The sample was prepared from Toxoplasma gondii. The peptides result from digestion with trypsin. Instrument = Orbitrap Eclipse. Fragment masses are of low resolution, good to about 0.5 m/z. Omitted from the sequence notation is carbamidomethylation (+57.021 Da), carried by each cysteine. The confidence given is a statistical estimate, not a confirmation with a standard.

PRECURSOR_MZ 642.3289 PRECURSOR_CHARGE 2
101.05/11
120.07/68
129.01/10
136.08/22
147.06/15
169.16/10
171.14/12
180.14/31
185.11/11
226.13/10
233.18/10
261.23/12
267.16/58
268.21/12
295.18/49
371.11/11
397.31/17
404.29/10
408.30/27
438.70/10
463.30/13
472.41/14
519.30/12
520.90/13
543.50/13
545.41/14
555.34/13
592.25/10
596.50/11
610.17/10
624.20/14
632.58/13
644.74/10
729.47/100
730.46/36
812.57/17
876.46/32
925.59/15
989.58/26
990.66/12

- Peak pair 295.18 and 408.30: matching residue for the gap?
  The residue mass of leucine or isoleucine (L/I) is 113.08, which matches the gap of 113.12.

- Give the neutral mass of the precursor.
  1282.643 Da, where the mass equals 2 times (m/z − 1.00728).

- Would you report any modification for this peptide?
  Yes. The peptide carries the following: oxidation on M4.

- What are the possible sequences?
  {"FFLM[Oxidation]PIDAWK": "firm"}

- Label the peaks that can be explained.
  y1 = 147.06; a2 = 267.16; b2 = 295.18; y3 = 404.29; b3 = 408.30; y7 2+ = 438.70; y4 = 519.30; b4 = 555.34; y6 = 729.47; y6 iso1 = 730.46; y7 = 876.46; y8 = 989.58; y8 iso1 = 990.66

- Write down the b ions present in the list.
  b2, b3 and b4.

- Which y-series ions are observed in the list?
  y1, y3, y4, y6, y7 and y8.

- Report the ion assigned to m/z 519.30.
  The signal at m/z 519.30 is annotated y4: the last 4 residues (DAWK), charge 1+.